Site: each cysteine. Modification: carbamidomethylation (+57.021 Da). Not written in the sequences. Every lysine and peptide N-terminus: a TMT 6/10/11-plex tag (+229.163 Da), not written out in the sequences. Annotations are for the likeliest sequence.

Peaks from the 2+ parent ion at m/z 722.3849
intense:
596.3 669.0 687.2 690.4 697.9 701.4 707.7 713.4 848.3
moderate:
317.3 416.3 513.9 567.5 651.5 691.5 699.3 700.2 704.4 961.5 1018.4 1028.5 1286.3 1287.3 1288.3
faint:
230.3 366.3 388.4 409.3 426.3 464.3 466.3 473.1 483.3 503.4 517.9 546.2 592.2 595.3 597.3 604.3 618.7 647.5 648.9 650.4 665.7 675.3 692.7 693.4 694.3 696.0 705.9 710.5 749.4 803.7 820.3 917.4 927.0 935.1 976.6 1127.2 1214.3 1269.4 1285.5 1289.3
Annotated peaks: 426.3 = y4, 483.3 = y5, 596.3 = y6, 1028.5 = y10, 317.3 = b1, 416.3 = b2, 503.4 = b3, 604.3 = b4, 848.3 = b6, 961.5 = b7, 1018.4 = b8, 409.3 = y4-NH3, 466.3 = y5-NH3, 701.4 = b5-H2O, 388.4 = a2, 713.4 = parent-H2O++, 597.3 = y6 13C
Sequences that fit:
* SVSTDELGPPGR - 0.99
Elemental formula: C58[13C]4H103N16[15N]O22
Monoisotopic mass: 1442.7568 Da
Error: -1.1 ppm
Share of listed intensity explained: 34%
From protein: Phospholipid phosphatase-related protein type 3 (PLPPR3, Q6T4P5)
Taxon: Homo sapiens
Neutral mass: 1442.755 Da
Stretches of unproven order: D5-E6, P9-R12

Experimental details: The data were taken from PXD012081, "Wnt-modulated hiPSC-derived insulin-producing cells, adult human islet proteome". Taxonomy: Homo sapiens. Recorded for this sample: run type: fraction series; material: hiPSC-derived pancreatic endocrine cells and adult pancreatic islets (mixed in TMT pool); extract: basic pH reversed-phase peptide fraction. Digestion of the proteins employed trypsin. Setup: Orbitrap Fusion, CID. Low-resolution MS/MS; allow 0.5 m/z on fragment masses.